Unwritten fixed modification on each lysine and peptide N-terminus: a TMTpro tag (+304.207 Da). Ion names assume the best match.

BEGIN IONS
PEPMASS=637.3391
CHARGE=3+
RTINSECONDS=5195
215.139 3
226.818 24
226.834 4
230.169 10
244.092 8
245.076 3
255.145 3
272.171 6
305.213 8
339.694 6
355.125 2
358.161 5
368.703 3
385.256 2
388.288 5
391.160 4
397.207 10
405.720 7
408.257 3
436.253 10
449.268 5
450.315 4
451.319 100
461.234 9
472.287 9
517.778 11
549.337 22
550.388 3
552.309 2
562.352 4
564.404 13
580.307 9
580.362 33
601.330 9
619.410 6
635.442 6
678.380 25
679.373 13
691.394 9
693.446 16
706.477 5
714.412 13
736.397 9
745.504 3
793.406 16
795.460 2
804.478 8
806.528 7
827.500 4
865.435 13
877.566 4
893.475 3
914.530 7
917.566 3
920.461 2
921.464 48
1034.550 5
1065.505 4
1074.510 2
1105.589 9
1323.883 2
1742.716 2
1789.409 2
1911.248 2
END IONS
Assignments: [(272.171, "y2+ +PR"), (385.256, "y3+ +L"), (472.287, "y4+ +S"), (601.330, "y5+ +E"), (714.412, "y6+ +L"), (827.500, "y7+ +L"), (914.530, "y8+ +S"), (449.268, "b2+ +GS"), (580.307, "b3+ +M"), (679.373, "b4+ +V"), (736.397, "b5+ +G"), (865.435, "b6+ +E"), (255.145, "y2-NH3+"), (1065.505, "b8-H2O+"), (552.309, "a3+"), (305.213, "cleaved tag")]
Peptide call: GSMVGEMSLLESLPR (confident, 99%)
Elemental formula: C75[13C]7H141N19[15N]2O26S2; Theoretical neutral mass: 1908.9974 Da; Source protein: Probable cyclic nucleotide binding protein (Bd3208, Q6MIF1); Protein's organism: Bdellovibrio bacteriovorus

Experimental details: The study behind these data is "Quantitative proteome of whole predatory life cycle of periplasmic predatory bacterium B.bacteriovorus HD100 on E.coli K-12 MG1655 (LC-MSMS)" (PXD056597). The sample originates from Bdellovibrio bacteriovorus HD100. Conditions of this sample: strain: HD100 and K-12 MG1655; material: cell pellet; genotype: wild type; medium: Ca/HEPES buffer. The peptides come from proteins digested with trypsin. These spectra were measured on Orbitrap Fusion Lumos.